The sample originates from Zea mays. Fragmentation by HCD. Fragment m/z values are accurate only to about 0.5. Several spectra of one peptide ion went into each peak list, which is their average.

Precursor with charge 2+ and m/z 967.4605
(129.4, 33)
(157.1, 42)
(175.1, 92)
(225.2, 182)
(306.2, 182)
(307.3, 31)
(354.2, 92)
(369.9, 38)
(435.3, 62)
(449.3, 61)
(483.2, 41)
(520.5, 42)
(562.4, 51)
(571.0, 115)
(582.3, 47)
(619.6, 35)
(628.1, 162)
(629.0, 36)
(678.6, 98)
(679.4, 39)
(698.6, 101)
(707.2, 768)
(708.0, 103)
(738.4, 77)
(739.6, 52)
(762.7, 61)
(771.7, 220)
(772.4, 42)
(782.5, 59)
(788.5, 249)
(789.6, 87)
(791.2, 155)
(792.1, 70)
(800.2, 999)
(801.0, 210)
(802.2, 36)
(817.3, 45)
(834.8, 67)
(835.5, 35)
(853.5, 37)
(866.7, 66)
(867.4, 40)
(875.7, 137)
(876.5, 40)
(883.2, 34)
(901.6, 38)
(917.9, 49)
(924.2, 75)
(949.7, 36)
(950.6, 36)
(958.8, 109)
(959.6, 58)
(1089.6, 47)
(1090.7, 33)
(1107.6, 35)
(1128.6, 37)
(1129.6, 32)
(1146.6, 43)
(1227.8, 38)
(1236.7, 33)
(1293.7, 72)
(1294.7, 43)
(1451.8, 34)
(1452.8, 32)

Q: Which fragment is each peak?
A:
449.3 y_5
562.4 y_6 +L
788.5 y_8 +PE
901.6 y_9 +L
1089.6 y_11 +ST
1236.7 y_12 +F
1293.7 y_13 +G
1451.8 y_15 +GT
791.2 y_16++ +E
924.2 y_18++ +HE
225.2 b_2 +SH
354.2 b_3 +E
483.2 b_4 +E
1146.6 b_11
1128.6 b_11-H2O
817.3 a_8
958.8 parent-H2O++
789.6 y_8 M+1
1090.7 y_11 M+1
1294.7 y_13 M+1
1452.8 y_15 M+1

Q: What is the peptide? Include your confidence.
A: SHEEGTGFSTLPELGTGSK (high)

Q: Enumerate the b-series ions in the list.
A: b2, b3, b4 and b11.